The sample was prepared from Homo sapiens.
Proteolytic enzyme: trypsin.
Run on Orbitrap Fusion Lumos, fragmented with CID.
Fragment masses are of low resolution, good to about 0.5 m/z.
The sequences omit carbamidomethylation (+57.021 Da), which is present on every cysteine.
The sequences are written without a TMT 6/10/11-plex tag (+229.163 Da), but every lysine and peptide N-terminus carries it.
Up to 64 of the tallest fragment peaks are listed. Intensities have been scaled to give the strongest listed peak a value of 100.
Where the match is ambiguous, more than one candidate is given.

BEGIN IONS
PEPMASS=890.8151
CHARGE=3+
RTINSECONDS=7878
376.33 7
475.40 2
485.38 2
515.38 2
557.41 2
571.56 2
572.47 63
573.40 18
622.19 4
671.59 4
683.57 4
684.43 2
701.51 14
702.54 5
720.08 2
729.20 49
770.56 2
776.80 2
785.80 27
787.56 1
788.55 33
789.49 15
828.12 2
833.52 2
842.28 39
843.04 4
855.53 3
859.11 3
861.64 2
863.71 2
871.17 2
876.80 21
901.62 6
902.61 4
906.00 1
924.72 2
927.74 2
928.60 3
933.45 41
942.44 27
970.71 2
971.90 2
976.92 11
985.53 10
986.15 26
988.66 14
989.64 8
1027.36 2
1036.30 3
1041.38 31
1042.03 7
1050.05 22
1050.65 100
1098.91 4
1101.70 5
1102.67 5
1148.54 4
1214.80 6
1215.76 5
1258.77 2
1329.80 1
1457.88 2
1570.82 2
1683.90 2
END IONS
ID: REPENEEEVDILSLSEPVK (confident)
Modified residues: only the fixed ones
Molecular formula: C110[13C]8H194N26[15N]2O41
Calculated mass: 2669.4165 Da
Precursor error: +2.6 ppm
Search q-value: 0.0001
Protein match: YEATS domain-containing protein 2 (YEATS2, Q9ULM3)
Protein's organism: Homo sapiens
Measured neutral mass: 2669.423 Da
Ion assignments:
ion	m/z
y(1)	376.33
y(2)	475.40
b(2)	515.38
b(7) 2+	557.41
y(3)	572.47
y(3) 13C	573.40
b(9) 2+	671.59
y(4)-H2O	683.57
y(4)	701.51
y(4) 13C	702.54
b(10) 2+	729.20
b(11) 2+	785.80
y(5)	788.55
y(5) 13C	789.49
b(12) 2+	842.28
b(5)	855.53
b(13)-H2O 2+ or b(13)-NH3 2+	876.80
y(6)	901.62
y(6) 13C	902.61
b(14)-H2O 2+ or b(14)-NH3 2+	933.45
b(14) 2+	942.44
y(7)-H2O	970.71
b(15)-H2O 2+ or b(15)-NH3 2+	976.92
b(15) 2+	985.53
y(7)	988.66
y(7) 13C	989.64
b(16) 2+	1050.05
y(8)	1101.70
y(9)	1214.80
y(9) 13C	1215.76
y(10)	1329.80